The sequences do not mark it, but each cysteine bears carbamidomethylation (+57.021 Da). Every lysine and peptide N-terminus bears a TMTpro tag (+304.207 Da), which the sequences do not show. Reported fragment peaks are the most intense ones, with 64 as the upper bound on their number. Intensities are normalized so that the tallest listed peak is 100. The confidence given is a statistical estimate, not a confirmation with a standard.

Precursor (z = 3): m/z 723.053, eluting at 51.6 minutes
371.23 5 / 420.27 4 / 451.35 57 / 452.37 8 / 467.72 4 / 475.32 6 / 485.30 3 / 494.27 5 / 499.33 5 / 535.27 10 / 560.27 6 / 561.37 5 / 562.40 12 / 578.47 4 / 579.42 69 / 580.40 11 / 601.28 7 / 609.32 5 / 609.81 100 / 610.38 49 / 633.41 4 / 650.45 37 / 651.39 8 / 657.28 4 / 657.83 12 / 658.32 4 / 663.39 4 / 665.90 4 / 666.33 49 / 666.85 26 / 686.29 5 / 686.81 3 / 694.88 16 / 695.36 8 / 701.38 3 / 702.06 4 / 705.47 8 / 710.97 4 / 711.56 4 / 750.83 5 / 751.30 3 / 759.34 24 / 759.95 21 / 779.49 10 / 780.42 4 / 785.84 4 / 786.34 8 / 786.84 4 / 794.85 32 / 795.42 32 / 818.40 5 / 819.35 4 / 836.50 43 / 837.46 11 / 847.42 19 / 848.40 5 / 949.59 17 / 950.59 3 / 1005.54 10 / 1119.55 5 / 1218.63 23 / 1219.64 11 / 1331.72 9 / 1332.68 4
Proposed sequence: DDPSQSANVLGEAQK - almost certain
Modifications: only the fixed ones
Calculated mass: 2166.1414 Da
Backbone bonds with an ion: 11 of 14
Source protein: Immunoglobulin G-binding protein A (spa, P38507)
Residues: 70-84
Stretches of unproven order: P3-Q5, S6-A7
Matched peaks:
451.35: y1
579.42: y2
650.45: y3
779.49: y4
836.50: y5
949.59: y6
475.32: y6 2+
420.27: b1
535.27: b2
847.42: b5
1005.54: b7
1119.55: b8
560.27: b8 2+
1218.63: b9
609.81: b9 2+
1331.72: b10
666.33: b10 2+
694.88: b11 2+
759.34: b12 2+
794.85: b13 2+
562.40: y2-NH3
633.41: y3-NH3
818.40: y5-H2O
701.38: b4-H2O
494.27: b7-H2O 2+
657.83: b10-H2O 2+ or b10-NH3 2+
452.37: y1 13C
580.40: y2 13C
651.39: y3 13C
780.42: y4 13C
837.46: y5 13C
848.40: b5 13C
950.59: y6 13C
1219.64: b9 13C
1332.68: b10 13C

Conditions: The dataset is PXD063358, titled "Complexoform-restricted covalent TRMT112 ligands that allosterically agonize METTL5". Material from Homo sapiens was analysed. Sample details: strain: Ramos; material: cells; extract: streptavidin enrichment of probe-labelled proteins (protein-directed ABPP); method: TMT multiplex, MS3, Orbitrap; multiplexed conditions: DMSO or competitors FWG-1A, FWG-1B, FWG-2A, FWG-2B (50 µM, 3 h) followed by alkyne probes FWG-3A, FWG-3B, FWG-4A, FWG-4B (10 µM, 1 h); fraction: 05. Peptides were generated by digestion with trypsin. The spectra were recorded with CID fragmentation. Low-resolution MS/MS; allow 0.5 m/z on fragment masses.